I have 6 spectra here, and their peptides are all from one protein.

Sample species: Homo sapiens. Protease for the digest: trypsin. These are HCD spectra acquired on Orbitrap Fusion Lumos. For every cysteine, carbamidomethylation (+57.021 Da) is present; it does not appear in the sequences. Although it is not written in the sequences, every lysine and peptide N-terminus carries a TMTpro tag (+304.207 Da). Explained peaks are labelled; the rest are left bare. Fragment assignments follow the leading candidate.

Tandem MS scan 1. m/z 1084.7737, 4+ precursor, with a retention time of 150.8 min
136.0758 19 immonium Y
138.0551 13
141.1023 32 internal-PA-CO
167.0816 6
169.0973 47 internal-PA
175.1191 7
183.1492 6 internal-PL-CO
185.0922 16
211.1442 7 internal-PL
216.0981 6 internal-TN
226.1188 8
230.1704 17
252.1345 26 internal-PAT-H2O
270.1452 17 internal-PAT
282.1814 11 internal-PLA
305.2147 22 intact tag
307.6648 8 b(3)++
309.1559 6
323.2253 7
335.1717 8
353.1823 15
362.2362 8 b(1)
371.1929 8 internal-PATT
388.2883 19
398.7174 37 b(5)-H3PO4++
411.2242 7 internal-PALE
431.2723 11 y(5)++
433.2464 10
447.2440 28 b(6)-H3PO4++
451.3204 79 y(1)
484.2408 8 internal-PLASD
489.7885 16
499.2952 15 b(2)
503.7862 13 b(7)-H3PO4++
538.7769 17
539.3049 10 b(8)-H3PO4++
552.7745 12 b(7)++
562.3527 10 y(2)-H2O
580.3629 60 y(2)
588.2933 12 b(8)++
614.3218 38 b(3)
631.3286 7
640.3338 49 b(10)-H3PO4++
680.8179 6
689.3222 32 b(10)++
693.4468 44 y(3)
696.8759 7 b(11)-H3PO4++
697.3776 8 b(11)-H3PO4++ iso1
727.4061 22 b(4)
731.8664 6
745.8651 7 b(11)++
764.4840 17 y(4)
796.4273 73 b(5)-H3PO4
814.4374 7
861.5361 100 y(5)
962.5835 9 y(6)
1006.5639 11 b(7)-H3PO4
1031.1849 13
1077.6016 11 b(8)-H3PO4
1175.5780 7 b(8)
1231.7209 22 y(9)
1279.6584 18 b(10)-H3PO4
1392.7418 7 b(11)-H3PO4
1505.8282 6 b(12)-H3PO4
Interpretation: GHDLS[Phospho]PLASDILTNTSGSM[Oxidation]DEGDDYLPATTPALEK 0.99

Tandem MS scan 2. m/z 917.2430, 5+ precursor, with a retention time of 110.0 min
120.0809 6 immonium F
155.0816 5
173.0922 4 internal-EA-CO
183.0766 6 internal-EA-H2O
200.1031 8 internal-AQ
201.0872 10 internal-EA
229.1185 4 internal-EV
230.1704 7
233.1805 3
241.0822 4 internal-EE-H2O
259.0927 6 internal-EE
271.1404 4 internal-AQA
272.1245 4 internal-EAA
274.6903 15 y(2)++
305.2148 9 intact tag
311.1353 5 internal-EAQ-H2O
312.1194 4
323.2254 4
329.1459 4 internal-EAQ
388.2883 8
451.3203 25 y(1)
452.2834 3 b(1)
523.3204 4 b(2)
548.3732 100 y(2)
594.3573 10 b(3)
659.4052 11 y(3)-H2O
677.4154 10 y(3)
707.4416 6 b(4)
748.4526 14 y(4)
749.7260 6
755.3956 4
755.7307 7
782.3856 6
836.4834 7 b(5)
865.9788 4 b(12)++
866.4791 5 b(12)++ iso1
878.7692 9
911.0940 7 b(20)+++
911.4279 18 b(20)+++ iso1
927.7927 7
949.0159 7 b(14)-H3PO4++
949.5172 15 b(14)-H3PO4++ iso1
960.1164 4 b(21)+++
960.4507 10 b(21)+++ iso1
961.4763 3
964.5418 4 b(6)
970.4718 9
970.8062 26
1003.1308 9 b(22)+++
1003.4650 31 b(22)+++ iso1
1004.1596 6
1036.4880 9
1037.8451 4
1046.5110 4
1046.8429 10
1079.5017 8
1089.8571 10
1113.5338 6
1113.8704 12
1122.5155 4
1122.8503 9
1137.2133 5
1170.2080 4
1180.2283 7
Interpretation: FAALEQPEVERRPS[Phospho]PHDEEEFEVEEAAEAQAEPK 0.99

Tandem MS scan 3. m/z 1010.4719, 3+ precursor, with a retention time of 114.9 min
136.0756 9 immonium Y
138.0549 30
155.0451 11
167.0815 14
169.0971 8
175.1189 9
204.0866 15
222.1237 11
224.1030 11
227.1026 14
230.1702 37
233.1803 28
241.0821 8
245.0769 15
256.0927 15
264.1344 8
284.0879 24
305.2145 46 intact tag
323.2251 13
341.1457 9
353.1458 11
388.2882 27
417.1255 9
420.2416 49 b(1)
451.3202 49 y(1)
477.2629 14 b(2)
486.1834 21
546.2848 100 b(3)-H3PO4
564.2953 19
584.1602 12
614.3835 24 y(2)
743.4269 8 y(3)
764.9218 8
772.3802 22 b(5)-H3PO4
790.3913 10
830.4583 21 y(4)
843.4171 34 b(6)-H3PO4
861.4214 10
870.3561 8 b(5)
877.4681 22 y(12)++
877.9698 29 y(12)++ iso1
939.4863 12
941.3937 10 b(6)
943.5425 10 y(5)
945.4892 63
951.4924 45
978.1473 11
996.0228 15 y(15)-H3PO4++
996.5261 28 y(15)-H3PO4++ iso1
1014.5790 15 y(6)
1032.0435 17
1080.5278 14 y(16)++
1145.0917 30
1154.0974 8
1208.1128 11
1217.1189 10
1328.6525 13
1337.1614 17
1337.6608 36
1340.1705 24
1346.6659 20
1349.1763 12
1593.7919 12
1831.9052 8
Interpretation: DGS[Phospho]PEAPAS[Phospho]PEREEVALSEYK 0.99

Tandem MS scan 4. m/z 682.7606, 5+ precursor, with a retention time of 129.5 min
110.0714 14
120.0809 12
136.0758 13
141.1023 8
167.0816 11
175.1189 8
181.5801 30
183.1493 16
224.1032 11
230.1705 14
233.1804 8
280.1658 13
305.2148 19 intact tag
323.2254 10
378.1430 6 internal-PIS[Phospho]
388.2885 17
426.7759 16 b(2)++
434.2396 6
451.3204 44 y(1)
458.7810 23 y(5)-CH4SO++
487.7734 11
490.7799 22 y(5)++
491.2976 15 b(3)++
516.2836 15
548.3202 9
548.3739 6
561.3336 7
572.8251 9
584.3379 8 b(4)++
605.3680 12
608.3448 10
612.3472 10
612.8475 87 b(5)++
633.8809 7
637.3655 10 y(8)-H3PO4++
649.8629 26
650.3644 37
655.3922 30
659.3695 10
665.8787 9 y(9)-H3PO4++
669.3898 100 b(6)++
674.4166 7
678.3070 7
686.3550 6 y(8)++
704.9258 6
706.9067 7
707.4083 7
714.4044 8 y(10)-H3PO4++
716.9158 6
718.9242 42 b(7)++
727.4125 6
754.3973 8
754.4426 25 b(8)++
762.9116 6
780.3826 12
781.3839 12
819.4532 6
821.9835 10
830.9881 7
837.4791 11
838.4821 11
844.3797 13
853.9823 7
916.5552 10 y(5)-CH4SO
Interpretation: KDEWGLVAPIS[Phospho]PGPLT[Phospho]PM[Oxidation]REK 0.99

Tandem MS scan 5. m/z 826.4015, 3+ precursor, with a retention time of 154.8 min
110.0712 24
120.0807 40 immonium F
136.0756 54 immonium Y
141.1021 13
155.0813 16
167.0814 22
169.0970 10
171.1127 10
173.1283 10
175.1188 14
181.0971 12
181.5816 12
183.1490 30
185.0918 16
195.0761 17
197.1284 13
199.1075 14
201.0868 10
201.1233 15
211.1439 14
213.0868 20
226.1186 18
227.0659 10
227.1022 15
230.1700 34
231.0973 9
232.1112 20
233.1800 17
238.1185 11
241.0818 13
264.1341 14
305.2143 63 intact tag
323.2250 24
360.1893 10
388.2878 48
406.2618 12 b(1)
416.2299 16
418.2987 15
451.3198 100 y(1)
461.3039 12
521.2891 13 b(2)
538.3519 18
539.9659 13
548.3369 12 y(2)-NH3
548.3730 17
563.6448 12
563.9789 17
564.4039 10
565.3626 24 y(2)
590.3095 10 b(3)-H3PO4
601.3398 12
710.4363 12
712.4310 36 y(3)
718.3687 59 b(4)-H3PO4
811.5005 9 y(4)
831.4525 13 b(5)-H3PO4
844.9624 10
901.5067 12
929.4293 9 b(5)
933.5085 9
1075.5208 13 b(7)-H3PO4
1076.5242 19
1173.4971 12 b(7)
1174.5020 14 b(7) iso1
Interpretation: TDS[Phospho]QLEDLGYCVFNK 0.99

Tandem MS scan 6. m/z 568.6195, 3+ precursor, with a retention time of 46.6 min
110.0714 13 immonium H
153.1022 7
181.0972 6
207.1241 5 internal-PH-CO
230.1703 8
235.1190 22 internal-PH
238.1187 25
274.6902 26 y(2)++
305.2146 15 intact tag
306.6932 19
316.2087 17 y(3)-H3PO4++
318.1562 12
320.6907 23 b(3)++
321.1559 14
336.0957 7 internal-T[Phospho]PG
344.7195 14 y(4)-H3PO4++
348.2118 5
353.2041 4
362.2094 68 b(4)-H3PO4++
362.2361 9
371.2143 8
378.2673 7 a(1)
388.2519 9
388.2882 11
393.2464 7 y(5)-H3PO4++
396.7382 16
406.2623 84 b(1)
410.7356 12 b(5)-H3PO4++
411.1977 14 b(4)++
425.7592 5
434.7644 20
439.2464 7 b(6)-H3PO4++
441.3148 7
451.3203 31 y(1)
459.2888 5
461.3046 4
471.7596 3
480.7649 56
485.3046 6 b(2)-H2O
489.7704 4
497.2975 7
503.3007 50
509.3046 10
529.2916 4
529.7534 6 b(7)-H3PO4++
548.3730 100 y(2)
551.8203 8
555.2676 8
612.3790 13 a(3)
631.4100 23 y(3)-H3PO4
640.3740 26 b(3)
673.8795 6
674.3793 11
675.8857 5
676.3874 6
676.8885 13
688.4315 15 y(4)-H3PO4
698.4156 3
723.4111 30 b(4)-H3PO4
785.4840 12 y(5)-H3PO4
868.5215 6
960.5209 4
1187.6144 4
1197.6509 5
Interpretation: TPHT[Phospho]PGT[Phospho]PK 0.99

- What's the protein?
  Microtubule-associated protein 2 (MAP2, P11137).